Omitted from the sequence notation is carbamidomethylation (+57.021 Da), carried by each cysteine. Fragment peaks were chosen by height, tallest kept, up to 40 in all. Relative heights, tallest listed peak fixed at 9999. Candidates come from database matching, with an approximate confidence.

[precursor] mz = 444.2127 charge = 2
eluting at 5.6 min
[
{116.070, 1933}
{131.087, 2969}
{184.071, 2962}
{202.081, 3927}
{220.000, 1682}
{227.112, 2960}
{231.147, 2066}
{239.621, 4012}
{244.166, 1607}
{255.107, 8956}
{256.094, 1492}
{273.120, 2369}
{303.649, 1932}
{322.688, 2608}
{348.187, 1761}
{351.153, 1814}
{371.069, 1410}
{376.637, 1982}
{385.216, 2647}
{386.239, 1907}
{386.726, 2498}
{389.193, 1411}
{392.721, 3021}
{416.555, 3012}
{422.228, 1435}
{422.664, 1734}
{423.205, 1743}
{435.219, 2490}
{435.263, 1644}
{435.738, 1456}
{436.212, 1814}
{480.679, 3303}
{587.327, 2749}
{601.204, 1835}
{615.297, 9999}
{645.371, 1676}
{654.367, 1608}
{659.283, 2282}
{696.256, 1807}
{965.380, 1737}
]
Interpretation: no peptide assigned
Measured neutral mass: 886.411 Da

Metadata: Sample organism: Homo sapiens. Sample conditions: strain: HepaRG; material: differentiated HepaRG cells. Cleaved with trypsin. The instrument used was 6550 iFunnel Q-TOF LC/MS.